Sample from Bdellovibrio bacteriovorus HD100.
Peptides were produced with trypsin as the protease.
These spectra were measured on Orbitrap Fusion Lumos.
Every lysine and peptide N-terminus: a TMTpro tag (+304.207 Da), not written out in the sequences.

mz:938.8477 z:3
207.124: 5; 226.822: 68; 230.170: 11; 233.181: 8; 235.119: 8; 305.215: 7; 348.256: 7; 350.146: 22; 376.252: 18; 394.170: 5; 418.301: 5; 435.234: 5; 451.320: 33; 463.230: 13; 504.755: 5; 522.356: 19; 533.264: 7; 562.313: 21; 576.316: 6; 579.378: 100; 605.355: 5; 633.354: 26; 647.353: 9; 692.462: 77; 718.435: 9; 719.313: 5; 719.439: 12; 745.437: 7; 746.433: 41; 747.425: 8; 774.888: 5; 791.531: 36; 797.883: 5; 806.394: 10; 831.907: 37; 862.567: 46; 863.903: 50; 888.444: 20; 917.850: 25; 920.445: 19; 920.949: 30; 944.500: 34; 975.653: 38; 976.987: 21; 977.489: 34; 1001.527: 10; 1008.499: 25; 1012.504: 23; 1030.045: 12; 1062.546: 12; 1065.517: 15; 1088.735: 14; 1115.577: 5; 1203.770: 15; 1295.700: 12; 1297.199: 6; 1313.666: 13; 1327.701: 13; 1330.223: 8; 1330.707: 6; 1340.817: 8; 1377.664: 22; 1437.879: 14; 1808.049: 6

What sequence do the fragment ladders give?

The precursor ion at m/z 938.8477 carries charge 3+, so its neutral mass is 2813.521 Da.

y fragments, read from the C-terminus, starting with one water and one proton (19.018):
y1 451.320: +432.302 = K(+304.21)
y2 522.356: +71.036 = A
y3 579.378: +57.022 = G
y4 692.462: +113.084 = L/I
y5 791.531: +99.069 = V
y6 862.567: +71.036 = A
y7 975.653: +113.086 = L/I
y8 1088.735: +113.082 = L/I
y9 1203.770: +115.035 = D
y10 1340.817: +137.047 = H
y11 1437.879: +97.062 = P
Final y -> MH+: 1376.65 = residues left unassigned

The b ladder begins at 1.007 (a proton) and is read from the N-terminus:
b1 376.252: +375.245 = A with the terminal +304.21
b? 562.313: +186.061 = a mass that would fit W, or A + D, or E + G
b? 633.354: +71.041 = A
b? 746.433: +113.079 = L/I
b? 1008.499: +262.066 = a mass that would fit D + M(+15.99), or M + M
b? 1065.517: +57.018 = G
b? 1377.664: +312.147 = residues left unassigned

Together the steps give A[186.061]AL[262.066]G[312.147]PHDLLAVLGAK, with each open stretch written as its mass. L is written for L/I.

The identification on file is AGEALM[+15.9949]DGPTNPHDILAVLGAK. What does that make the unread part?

GE weighs 186.064, for the gap of 186.061.
M[+15.9949]D weighs 262.062, for the gap of 262.066.
PTN weighs 312.143, for the gap of 312.147.
Its calculated mass is 2813.524 Da, and the precursor gives 2813.521.

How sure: 99%
Peak identities:
| m/z | ion |
|---|---|
| 579.38 | y3 |
| 692.46 | y4 |
| 863.90 | b14++ |
| 862.57 | y6 |
| 746.43 | b5 |
| 975.65 | y7 |
| 791.53 | y5 |
| 977.49 | b16++ isotope |
| 944.50 | b7-CH4SO |
| 451.32 | y1 |
| 920.95 | b15++ isotope |
| 633.35 | b4 |
| 1008.50 | b7 |
| 1012.50 | b17++ |
| 350.15 | internal-PHD |
| 1377.66 | b11 |
| 976.99 | b16++ |
| 562.31 | b3 |
| 522.36 | y2 |
| 920.45 | b15++ |
| 376.25 | b1 |
| 1203.77 | y9 |
| 1065.52 | b8 |
| 1088.74 | y8 |
| 1437.88 | y11 |
| 463.23 | internal-PHDI |
| 1313.67 | b11-CH4SO |
| 719.44 | y11++ |
| 806.39 | b13++ |
| 1001.53 | b8-CH4SO |
| 647.35 | internal-PHDILA |
| 235.12 | internal-PH |
| 1340.82 | y10 |
| 348.26 | a1 |
| 305.22 | tag ion |
| 576.32 | internal-PHDIL |
| 207.12 | internal-PH-CO |
| 605.36 | a4 |
| 797.88 | b13-NH3++ |